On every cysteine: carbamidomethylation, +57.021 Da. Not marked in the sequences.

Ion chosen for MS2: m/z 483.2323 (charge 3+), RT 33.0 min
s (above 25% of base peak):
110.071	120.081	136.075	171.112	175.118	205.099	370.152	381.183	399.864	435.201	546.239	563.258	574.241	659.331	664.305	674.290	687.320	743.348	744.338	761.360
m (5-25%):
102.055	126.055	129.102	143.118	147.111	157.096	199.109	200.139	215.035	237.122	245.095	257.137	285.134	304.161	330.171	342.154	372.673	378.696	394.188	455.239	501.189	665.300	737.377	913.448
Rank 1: TMHFGIPTQMER (firm, 99%)
Modifications: none | Molecular formula: C62H98N18O18S2 | Intensity explained: 77% | Cleavages seen: 8 of 11 | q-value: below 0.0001 | From protein: Xaa-Pro aminopeptidase 1 (NEZAVI_LOCUS2796, A0A9P0E8L3) | Species: Nezara viridula | Measured neutral mass: 1446.675 Da | Order not shown by the fragments: T1-H3, F4-G5
Annotated peaks: {"immonium E": 102.055, "immonium H": 110.071, "immonium F": 120.081, "int(GI-CO)": 143.118, "int(GI)": 171.112, "y1": 175.118, "int(PT)": 199.109, "a2": 205.099, "int(HF-CO)": 257.137, "int(HF)": 285.134, "y2": 304.161, "a3": 342.154, "b3": 370.152, "y6-NH3++": 372.673, "y6++": 381.183, "y3": 435.201, "int(HFGI)": 455.239, "y4": 563.258, "b5": 574.241, "a6": 659.331, "y5": 664.305, "y11-NH3++": 665.300, "b6": 687.320, "y6-H2O": 743.348, "y6-NH3": 744.338, "y6": 761.360, "y8-H2O": 913.448}

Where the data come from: The sample was prepared from Nezara viridula. Recorded for this sample: material: salivary glands; sex and stage: mature female; extract: soluble protein extract, trypsin digest. The digestion used trypsin. These spectra were measured on Q Exactive Plus.